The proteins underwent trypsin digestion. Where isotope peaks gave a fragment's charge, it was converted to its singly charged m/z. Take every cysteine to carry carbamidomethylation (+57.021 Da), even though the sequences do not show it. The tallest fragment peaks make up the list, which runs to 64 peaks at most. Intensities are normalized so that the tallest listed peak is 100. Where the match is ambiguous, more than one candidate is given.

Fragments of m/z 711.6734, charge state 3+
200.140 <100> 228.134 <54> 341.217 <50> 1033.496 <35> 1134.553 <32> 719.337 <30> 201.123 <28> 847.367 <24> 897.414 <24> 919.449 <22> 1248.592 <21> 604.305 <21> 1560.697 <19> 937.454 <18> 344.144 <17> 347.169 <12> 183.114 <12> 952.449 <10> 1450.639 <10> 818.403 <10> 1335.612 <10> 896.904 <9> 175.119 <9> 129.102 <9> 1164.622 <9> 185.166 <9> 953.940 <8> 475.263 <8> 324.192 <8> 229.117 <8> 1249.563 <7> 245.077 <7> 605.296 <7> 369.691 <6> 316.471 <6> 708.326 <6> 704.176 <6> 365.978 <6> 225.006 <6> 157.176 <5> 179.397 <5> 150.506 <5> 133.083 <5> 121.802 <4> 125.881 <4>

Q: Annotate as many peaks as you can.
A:
| m/z | ion |
|---|---|
| 175.119 | y1+ |
| 347.169 | y3+ |
| 475.263 | y4+ |
| 604.305 | y5+ |
| 719.337 | y6+ |
| 818.403 | y7+ |
| 919.449 | y8+ |
| 1033.496 | y9+ |
| 1134.553 | y10+ |
| 1248.592 | y11+ |
| 1335.612 | y12+ |
| 847.367 | y15++ |
| 896.904 | y16++ |
| 228.134 | b2+ |
| 341.217 | b3+ |
| 1560.697 | y14-H2O+ |
| 324.192 | b3-NH3+ |
| 200.140 | a2+ |
| 183.114 | int TV-H2O |
| 201.123 | int TV |
| 245.077 | int DE |
| 344.144 | int VDE |

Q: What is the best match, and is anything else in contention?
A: NLLVDENSNTNTVDEKGDR (99%)

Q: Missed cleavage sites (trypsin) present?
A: Missed cleavage count: 1; located after K16.